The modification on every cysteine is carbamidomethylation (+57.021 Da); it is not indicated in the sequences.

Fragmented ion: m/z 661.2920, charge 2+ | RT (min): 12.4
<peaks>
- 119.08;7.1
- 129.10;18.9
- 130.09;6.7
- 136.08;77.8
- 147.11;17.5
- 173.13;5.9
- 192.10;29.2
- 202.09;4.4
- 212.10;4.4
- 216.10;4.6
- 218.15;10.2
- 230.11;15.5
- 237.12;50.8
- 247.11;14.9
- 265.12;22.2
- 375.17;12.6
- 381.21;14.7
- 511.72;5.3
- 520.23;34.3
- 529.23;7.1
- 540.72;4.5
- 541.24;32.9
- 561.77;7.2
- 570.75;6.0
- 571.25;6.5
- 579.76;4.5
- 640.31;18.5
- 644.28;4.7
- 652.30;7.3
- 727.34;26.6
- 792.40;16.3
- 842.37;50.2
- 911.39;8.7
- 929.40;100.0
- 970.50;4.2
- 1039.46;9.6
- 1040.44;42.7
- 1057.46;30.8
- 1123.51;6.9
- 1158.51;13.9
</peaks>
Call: YTQSN(+0.98)SVCYAK [99%]
PTMs: deamidation on N5 | Molecular formula: C56H84N14O21S | Theoretical neutral mass: 1320.5656 Da | Error: +2.9 ppm | Share of listed intensity explained: 85% | Cleavages seen: 10 of 10 | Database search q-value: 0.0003 | From protein: Bifunctional purine biosynthesis protein ATIC (Atic, Q9CWJ9) | Residues: 427-437 | Species: Mus musculus | Order taken from the database: none
Annotated peaks:
<peaks>
- 119.08;7.1 (n/a)
- 129.10;18.9 (y1-H2O)
- 130.09;6.7 (y1-NH3)
- 136.08;77.8 (imm Y)
- 147.11;17.5 (y1)
- 173.13;5.9 (n/a)
- 192.10;29.2 (n/a)
- 202.09;4.4 (n/a)
- 212.10;4.4 (int(TQ-H2O))
- 216.10;4.6 (int(QS))
- 218.15;10.2 (y2)
- 230.11;15.5 (int(TQ))
- 237.12;50.8 (a2)
- 247.11;14.9 (b2-H2O)
- 265.12;22.2 (b2)
- 375.17;12.6 (b3-H2O)
- 381.21;14.7 (y3)
- 511.72;5.3 (n/a)
- 520.23;34.3 (y9-H2O(2+))
- 529.23;7.1 (y9(2+))
- 540.72;4.5 (n/a)
- 541.24;32.9 (y4)
- 561.77;7.2 (n/a)
- 570.75;6.0 (y10-H2O(2+))
- 571.25;6.5 (y10-NH3(2+))
- 579.76;4.5 (y10(2+))
- 640.31;18.5 (y5)
- 644.28;4.7 (n/a)
- 652.30;7.3 (n/a)
- 727.34;26.6 (y6)
- 792.40;16.3 (n/a)
- 842.37;50.2 (y7)
- 911.39;8.7 (y8-H2O)
- 929.40;100.0 (y8)
- 970.50;4.2 (n/a)
- 1039.46;9.6 (n/a)
- 1040.44;42.7 (y9-NH3)
- 1057.46;30.8 (y9)
- 1123.51;6.9 (n/a)
- 1158.51;13.9 (y10)
</peaks>

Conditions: The sample comes from Mus musculus. Digest: trypsin. Spectra from Orbitrap Exploris 480, fragmentation method HCD.